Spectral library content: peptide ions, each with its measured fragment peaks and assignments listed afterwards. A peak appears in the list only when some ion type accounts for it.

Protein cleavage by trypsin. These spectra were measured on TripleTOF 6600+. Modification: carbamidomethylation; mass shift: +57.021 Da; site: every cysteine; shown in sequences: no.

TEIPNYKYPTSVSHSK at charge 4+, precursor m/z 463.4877
- 129.102 25 <y1-H2O>
- 136.077 30 <imm. Y>
- 203.102 92 <a2>
- 231.099 100 <b2>
- 371.209 20 <y3>
- 373.197 20 <y7²⁺>
- 411.198 20 <int(SVSH)>
- 458.234 70 <y4>
- 503.255 100 <y9²⁺>
- 540.953 30 <y14³⁺>
- 557.302 35 <y5>
- 644.333 60 <y6>
- 705.856 40 <y12²⁺>
- 745.374 30 <y7>
- 842.450 15 <y8>
- 1005.496 15 <y9>
- 1507.760 75 <y13>
Match confidence: confident, 99%

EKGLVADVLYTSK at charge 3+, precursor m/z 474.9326
- 129.104 10 <y1-H2O>
- 136.077 4 <imm. Y>
- 147.112 6 <y1>
- 187.070 5 <int(AD)>
- 234.143 4 <y2>
- 240.135 5 <b2-H2O>
- 249.634 3 <y4²⁺>
- 258.149 5 <b2>
- 335.191 20 <y3>
- 357.202 4 <b7²⁺>
- 400.252 3 <a4>
- 406.732 5 <b8²⁺>
- 410.241 8 <b4-H2O>
- 428.242 4 <b4>
- 463.272 4 <b9²⁺>
- 480.247 7 <y4-H2O>
- 498.254 85 <y4>
- 509.309 22 <b5-H2O>
- 527.318 17 <b5>
- 554.809 3 <y10²⁺>
- 580.339 9 <b6-H2O>
- 611.341 100 <y5>
- 695.375 18 <b7-H2O>
- 710.406 22 <y6>
- 713.387 62 <b7>
- 794.439 12 <b8-H2O>
- 812.451 22 <b8>
- 825.432 24 <y7>
- 896.466 13 <y8>
Match confidence: confident, 99%

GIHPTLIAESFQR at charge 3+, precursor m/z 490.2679
- 110.072 14 <imm. H>
- 303.182 19 <y2>
- 308.169 24 <b3>
- 450.243 24 <y3>
- 537.282 81 <y4>
- 601.350 29 <b6-H2O>
- 619.354 100 <b6>
- 666.325 39 <y5>
- 719.346 17 <y6-H2O>
- 732.443 67 <b7>
- 737.356 76 <y6>
- 803.467 29 <b8>
- 932.514 19 <b9>
Match confidence: confident, 99%